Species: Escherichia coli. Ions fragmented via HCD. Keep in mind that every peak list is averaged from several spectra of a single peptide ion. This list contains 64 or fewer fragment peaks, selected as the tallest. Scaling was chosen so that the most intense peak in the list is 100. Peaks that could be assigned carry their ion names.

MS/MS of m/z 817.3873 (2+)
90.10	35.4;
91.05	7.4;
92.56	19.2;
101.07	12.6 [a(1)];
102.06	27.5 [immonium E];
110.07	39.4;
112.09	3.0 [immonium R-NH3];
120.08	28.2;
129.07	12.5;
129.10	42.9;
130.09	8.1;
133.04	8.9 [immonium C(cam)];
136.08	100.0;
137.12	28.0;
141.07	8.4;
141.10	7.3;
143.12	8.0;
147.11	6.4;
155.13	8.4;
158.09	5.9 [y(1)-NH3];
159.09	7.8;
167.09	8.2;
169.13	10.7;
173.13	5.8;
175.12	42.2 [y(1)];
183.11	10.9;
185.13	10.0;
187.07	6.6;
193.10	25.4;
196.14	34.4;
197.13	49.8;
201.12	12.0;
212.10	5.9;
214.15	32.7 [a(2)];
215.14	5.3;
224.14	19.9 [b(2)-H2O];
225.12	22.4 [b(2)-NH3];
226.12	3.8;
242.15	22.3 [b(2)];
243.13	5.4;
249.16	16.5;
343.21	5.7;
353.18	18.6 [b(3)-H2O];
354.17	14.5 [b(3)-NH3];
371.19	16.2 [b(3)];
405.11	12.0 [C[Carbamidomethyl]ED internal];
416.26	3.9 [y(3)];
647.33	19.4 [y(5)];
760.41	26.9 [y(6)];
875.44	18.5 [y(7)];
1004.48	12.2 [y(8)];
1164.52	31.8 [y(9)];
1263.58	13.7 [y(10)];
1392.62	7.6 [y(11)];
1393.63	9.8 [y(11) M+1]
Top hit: QLEVC[Carbamidomethyl]EDICQQIR (confidence 0.99)
Formula: C66H112N20O24S2
Share of listed intensity explained: 41%
Backbone bonds with an ion: 9 of 12
Protein: Phospho-2-dehydro-3-deoxyheptonate aldolase, Trp-sensitive (aroH, P00887)
Organism: Escherichia coli
Order taken from the database: Q1-L2, C9-Q10, Q11-I12